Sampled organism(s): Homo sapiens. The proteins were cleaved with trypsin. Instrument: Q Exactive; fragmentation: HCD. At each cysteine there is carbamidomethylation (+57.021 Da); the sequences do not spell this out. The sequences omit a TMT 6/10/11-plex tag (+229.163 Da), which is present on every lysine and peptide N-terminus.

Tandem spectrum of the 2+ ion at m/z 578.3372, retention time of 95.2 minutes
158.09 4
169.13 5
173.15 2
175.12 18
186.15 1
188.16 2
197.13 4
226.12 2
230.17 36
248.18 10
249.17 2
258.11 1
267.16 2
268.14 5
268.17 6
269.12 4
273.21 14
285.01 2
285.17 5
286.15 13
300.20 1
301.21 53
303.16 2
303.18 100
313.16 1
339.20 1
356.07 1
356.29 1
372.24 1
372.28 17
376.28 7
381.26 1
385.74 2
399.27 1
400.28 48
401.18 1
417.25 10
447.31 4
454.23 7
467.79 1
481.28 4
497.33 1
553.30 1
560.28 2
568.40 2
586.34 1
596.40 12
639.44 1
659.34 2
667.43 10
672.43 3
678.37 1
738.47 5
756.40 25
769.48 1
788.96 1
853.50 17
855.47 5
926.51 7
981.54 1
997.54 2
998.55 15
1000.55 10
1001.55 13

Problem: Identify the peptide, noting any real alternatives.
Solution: AVPVAADQR 99%

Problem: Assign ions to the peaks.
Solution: y2 303.18, b1 301.21, b2 400.28, cleaved tag 230.17, y7 756.40, y1 175.12, a2 372.28, b7 853.50, a1 273.21, y2-NH3 286.15, b4 596.40, b5 667.43, int. PVAAD 454.23, int. PVA 268.17, b6 738.47, y8 855.47, int. VP-CO 169.13, y2-H2O 285.17, y1-NH3 158.09, int. VP 197.13, a4 568.40, y5 560.28, y6 659.34, y3-NH3 401.18, int. PVAA 339.20, b3 497.33, a5 639.44, int. AAD 258.11

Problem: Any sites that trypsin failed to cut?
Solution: Zero missed sites.